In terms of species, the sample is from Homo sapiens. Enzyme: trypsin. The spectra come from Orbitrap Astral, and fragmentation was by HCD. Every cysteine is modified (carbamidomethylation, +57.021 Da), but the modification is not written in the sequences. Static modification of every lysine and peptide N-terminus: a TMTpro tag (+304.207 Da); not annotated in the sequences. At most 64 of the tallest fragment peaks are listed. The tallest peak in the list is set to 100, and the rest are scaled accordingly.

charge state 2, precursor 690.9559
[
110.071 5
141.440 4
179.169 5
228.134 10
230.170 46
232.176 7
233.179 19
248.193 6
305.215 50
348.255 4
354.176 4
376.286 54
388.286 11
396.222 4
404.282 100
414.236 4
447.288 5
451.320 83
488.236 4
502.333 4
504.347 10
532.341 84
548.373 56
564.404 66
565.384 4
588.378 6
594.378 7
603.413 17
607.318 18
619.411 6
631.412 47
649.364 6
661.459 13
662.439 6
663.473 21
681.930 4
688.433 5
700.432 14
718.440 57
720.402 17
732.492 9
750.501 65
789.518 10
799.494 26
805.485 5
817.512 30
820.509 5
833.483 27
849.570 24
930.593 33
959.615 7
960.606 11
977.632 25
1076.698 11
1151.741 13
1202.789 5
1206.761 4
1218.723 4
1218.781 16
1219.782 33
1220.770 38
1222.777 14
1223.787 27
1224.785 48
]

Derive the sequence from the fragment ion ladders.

The neutral mass calculated from the precursor m/z 690.9559 and charge 2+ is 1379.897 Da.

For the y series, read from the C-terminus and start from water plus a proton (19.018):
y1 451.320: +432.302 = K(+304.21)
y2 564.404: +113.084 = L/I
y3 663.473: +99.069 = V
y4 750.501: +87.028 = S
y5 849.570: +99.069 = V
y6 977.632: +128.062 = Q
From the last y ion to the whole peptide (MH+): 403.27 = V with the terminal +304.21

b series, read from the N-terminus, starting from a proton (1.007):
b1 404.282: +403.275 = V with the terminal +304.21
b2 532.341: +128.059 = Q
b3 631.412: +99.071 = V
b4 718.440: +87.028 = S
b5 817.512: +99.072 = V
b6 930.593: +113.081 = L/I
Final b -> MH+ less water: 432.30 = K(+304.21)

matched_peptide = VQVSVLK; calculated_mass = 1379.900 Da. Caveat: nothing in these steps tells L from I.

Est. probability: 99%
Peaks accounted for: 228.134 -> QV internal, 305.215 -> whole tag, 376.286 -> a1+, 404.282 -> b1+, 414.236 -> QVSV internal, 451.320 -> y1+, 504.347 -> a2+, 532.341 -> b2+, 564.404 -> y2+, 603.413 -> a3+, 631.412 -> b3+, 663.473 -> y3+, 700.432 -> b4-H2O+, 718.440 -> b4+, 732.492 -> y4-H2O+, 750.501 -> y4+, 789.518 -> a5+, 799.494 -> b5-H2O+, 817.512 -> b5+, 849.570 -> y5+, 930.593 -> b6+, 959.615 -> y6-H2O+, 960.606 -> y6-NH3+, 977.632 -> y6+
Further peaks fit a co-eluting peptide: AACLLPK/2 at m/z 690.93, with 447.288 -> b2+, 548.373 -> y2+, 607.318 -> b3+, 661.459 -> y3+, 720.402 -> b4+, 833.483 -> b5+